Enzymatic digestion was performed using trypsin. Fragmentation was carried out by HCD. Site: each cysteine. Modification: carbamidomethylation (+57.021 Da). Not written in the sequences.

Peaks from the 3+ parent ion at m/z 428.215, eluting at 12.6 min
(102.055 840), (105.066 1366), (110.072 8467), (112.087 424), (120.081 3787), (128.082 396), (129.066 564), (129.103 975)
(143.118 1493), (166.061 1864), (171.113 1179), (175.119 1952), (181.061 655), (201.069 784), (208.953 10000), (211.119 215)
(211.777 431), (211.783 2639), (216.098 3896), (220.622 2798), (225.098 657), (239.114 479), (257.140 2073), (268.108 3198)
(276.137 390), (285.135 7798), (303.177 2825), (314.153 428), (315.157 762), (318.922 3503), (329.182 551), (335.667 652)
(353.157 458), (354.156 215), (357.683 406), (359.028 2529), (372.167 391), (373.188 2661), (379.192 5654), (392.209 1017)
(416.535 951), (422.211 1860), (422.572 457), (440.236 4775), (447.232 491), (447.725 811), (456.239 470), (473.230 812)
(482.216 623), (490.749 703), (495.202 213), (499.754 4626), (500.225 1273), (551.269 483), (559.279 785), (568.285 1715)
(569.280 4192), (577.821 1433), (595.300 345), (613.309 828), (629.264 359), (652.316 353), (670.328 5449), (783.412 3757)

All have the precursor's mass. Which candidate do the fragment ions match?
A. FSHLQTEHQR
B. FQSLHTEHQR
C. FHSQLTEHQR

Option C. Series b and y, matched ions: 13 for A, 12 for B and 17 for C.

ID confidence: firm
Assigned peaks: 110.072 [imm(H)] | 285.135 [b2] | 379.192 [y9+++] | 670.328 [y5] | 440.236 [y3] | 499.754 [y8++] | 569.280 [y4] | 216.098 [internal SQ] | 120.081 [imm(F)] | 783.412 [y6] | 303.177 [y2] | 220.622 [y3++] | 257.140 [a2] | 175.119 [y1] | 568.285 [y9++] | 500.225 [b4] | 392.209 [y6++] | 102.055 [imm(E)] | 613.309 [b5] | 447.725 [y7-NH3++] | 559.279 [y9-H2O++] | 490.749 [y8-H2O++] | 225.098 [internal HS] | 335.667 [y5++] | 482.216 [b4-H2O] | 329.182 [internal SQL] | 447.232 [y7-H2O++] | 551.269 [y4-H2O] | 456.239 [y7++] | 353.157 [internal HSQ] | 112.087 [imm(R-NH3)] | 357.683 [b6++] | 372.167 [b3] | 276.137 [y4-H2O++] | 652.316 [y5-H2O] | 595.300 [b5-H2O] | 354.156 [b3-H2O]